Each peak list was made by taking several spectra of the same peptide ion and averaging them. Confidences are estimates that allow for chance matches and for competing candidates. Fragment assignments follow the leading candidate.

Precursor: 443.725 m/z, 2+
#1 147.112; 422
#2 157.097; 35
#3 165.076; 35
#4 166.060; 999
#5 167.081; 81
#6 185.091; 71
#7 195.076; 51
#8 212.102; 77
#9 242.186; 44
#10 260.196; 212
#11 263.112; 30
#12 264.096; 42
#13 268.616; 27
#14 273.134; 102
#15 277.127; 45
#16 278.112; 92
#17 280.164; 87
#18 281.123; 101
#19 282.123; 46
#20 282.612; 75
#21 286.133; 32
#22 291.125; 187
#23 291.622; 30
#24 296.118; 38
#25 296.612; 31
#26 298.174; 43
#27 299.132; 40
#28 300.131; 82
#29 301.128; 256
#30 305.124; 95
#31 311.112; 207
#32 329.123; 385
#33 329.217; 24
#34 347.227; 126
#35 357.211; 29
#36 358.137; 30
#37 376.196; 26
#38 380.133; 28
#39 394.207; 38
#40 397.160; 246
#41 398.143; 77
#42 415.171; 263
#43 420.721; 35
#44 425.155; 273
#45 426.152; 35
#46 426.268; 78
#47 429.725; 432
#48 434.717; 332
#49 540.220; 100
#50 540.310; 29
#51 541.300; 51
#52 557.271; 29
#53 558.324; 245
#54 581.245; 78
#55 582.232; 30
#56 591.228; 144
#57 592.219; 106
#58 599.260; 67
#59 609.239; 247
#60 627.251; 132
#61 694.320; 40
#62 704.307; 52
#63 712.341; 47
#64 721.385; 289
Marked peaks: [(147.112, "y1 +K"), (260.196, "y2 +L"), (347.227, "y3 +S"), (558.324, "y5 +NP"), (721.385, "y6 +Y"), (329.123, "b2 +H[Formyl]Y"), (540.220, "b4 +NP"), (627.251, "b5 +S"), (242.186, "y2-H2O"), (329.217, "y3-H2O"), (426.268, "y4-H2O"), (540.310, "y5-H2O"), (541.300, "y5-NH3"), (311.112, "b2-H2O"), (425.155, "b3-H2O"), (609.239, "b5-H2O"), (305.124, "b5-H2O^2"), (301.128, "a2"), (415.171, "a3"), (599.260, "a5"), (434.717, "p-H2O^2"), (157.097, "internal-PS-CO"), (167.081, "internal-PS-H2O"), (185.091, "internal-PS"), (212.102, "internal-NP"), (278.112, "internal-YN"), (280.164, "internal-PSL-H2O"), (281.123, "internal-NPS-H2O"), (298.174, "internal-PSL"), (299.132, "internal-NPS"), (282.123, "internal-NPS-H2O M+1"), (426.152, "b3-H2O M+1")]
Proposed peptide: H[Formyl]YNPSLK (confident, 99%)
Elemental formula: C40H59N11O12
Calculated mass: 885.4345 Da
Cleavages seen: 5 of 6

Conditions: Fragmentation | HCD.